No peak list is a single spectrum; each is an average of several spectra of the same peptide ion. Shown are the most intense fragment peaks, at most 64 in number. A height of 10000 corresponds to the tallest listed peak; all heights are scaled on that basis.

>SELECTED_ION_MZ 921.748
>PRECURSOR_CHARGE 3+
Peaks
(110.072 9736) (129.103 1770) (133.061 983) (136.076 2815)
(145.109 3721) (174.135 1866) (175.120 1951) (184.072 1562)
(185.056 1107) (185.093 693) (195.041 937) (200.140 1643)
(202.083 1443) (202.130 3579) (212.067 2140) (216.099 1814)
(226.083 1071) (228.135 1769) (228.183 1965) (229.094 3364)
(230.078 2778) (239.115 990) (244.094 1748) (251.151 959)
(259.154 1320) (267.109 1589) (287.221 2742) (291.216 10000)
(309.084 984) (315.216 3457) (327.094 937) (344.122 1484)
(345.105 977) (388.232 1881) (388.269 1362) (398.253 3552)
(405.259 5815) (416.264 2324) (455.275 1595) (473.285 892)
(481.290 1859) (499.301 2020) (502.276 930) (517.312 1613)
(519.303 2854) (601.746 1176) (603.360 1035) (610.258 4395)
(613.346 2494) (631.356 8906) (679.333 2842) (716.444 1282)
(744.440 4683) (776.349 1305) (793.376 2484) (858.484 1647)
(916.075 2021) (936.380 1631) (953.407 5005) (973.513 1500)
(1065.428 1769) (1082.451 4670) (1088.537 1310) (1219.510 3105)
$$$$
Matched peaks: 110.072 is imm. H, 145.109 is cleaved tag, 174.135 is a1, 200.140 is int. NI-CO, 202.083 is int. ND-CO, 202.130 is b1, 216.099 is int. TN, 228.135 is int. NI, 229.094 is int. NN, 230.078 is int. ND, 239.115 is int. HE-CO, 251.151 is int. LH, 267.109 is int. HE, 287.221 is a2, 291.216 is y1, 315.216 is b2, 344.122 is int. NDN, 345.105 is int. NDD, 388.232 is y2-NH3, 388.269 is a3, 398.253 is b3-H2O, 405.259 is y2, 416.264 is b3, 499.301 is b4-H2O, 502.276 is y3-NH3, 517.312 is b4, 519.303 is y3, 601.746 is y8-NH3^2+, 603.360 is a5, 610.258 is y8^2+, 613.346 is b5-H2O, 631.356 is b5, 679.333 is y4, 716.444 is a6, 744.440 is b6, 776.349 is y5-NH3, 793.376 is y5, 858.484 is b7, 916.075 is precursor-NH3^3+, 936.380 is y6-NH3, 953.407 is y6, 973.513 is b8, 1065.428 is y7-NH3, 1082.451 is y7, 1088.537 is b9, 1219.510 is y8
ID: (+144.10)-GLTTNINDDNDNLHEC(+57.02)NC(+57.02)NNK(+144.10)
How sure: confident, 99%
Alternatives: none close
Mods: an iTRAQ 4-plex tag on the N-terminus, carbamidomethylation on C16, carbamidomethylation on C18 and an iTRAQ 4-plex tag on K21; Elemental formula: C103[13C]6H175N35[15N]2O43S2

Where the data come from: The specimen is from Plasmodium falciparum. The data were collected using HCD fragmentation.